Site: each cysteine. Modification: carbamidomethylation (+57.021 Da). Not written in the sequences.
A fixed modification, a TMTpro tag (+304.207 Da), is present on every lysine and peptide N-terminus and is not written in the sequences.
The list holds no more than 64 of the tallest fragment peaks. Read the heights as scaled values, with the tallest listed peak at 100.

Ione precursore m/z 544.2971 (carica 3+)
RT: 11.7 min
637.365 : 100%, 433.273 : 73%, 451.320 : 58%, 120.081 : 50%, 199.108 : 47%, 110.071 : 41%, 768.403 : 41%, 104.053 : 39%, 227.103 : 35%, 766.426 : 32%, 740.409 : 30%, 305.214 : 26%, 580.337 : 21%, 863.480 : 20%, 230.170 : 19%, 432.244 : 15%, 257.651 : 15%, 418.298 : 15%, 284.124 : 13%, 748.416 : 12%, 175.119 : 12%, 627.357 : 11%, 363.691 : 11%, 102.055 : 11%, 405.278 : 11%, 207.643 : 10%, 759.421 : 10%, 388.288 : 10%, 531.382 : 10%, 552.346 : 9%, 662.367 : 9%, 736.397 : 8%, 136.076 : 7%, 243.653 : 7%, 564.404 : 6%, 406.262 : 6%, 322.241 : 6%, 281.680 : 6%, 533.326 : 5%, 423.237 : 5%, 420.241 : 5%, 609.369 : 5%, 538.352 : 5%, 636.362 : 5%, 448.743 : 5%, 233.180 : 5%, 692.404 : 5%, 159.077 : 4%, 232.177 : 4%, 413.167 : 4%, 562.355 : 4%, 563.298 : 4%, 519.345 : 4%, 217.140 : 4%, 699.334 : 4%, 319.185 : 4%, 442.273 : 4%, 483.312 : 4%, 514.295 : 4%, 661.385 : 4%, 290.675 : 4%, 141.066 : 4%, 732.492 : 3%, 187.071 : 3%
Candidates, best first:
  QFGMPEGEK (99%)
Explained intensity: 70% | Cleavages seen: 6 of 8 | Protein match: TBC1 domain family member 9B (Tbc1d9b, Q5SVR0) | Position in protein: 147-155 | Observed mass: 1629.869 Da
Peak annotations: 102.055 is imm(E), 104.053 is imm(M), 120.081 is imm(F), 159.077 is int. EG-CO, 187.071 is int. EG, 199.108 is int. PE-CO, 227.103 is int. PE, 281.680 is y2-H2O++, 284.124 is int. PEG, 305.214 is intact tag, 405.278 is a1, 413.167 is int. PEGE, 423.237 is y5-H2O++, 432.244 is y5++, 433.273 is b1, 451.320 is y1, 552.346 is a2, 562.355 is y2-H2O, 580.337 is b2, 609.369 is a3, 637.365 is b3, 740.409 is a4, 748.416 is y4-H2O, 766.426 is y4, 768.403 is b4, 863.480 is y5

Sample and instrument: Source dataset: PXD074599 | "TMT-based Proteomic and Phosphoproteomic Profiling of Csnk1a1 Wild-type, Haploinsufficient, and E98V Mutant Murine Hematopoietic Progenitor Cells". Taxon: Mus musculus. The study profiles the proteome and phosphoproteome of murine hematopoietic progenitor cells carrying different Csnk1a1 genotypes: wild type, heterozygous floxed, Cre-excised haploinsufficient (modelling del(5q) MDS) and the E98V point mutant. All genotypes were multiplexed with TMTpro 16-plex labelling, and the pooled peptides were high-pH fractionated, with phosphopeptides enriched for the phosphoproteome. Conditions of this sample: material: hematopoietic progenitor cells; extract: total proteome; mixed genotypes: Csnk1a1 wild type, heterozygous floxed, haploinsufficient, E98V mutant; fraction: 28. Proteolysis: trypsin. Instrument = Orbitrap Exploris 480; fragmentation = HCD.